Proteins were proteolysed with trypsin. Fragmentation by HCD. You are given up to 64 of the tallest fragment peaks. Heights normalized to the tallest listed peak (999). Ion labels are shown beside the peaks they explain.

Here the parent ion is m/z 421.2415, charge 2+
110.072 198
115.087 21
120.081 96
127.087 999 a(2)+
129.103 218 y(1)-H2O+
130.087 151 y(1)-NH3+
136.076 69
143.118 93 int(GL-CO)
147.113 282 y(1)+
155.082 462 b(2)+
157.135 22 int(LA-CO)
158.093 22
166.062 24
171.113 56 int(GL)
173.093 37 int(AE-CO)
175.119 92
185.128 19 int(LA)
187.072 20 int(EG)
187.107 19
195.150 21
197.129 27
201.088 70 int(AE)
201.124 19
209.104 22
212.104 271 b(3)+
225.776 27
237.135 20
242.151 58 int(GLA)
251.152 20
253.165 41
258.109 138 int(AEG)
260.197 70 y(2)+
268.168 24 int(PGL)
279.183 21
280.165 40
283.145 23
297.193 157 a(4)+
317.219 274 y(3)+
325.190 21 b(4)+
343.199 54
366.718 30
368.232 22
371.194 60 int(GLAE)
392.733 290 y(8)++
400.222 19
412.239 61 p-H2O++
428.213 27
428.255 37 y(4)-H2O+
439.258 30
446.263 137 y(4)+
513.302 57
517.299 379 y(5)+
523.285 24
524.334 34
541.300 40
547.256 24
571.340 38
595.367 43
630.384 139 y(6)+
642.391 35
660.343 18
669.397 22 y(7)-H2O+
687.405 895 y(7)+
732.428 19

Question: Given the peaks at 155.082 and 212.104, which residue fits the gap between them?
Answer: Delta = 57.022; match: glycine (G) (residue mass 57.021).

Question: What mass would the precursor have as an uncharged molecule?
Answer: Result 840.468 Da; calc: (m/z − 1.00728) × 2.

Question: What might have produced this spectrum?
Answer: GPGLAEGLK (prob. 99%)

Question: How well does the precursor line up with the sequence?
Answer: That is an error of -2.5 ppm, since the calculated m/z is 421.2425.

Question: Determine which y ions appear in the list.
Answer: y1, y2, y3, y4, y5, y6, y7 and y8.

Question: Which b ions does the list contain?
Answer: b2, b3 and b4.

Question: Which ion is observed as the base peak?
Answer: The signal at m/z 127.087 is annotated a(2)+: the first 2 residues (GP), charge 1+, minus CO.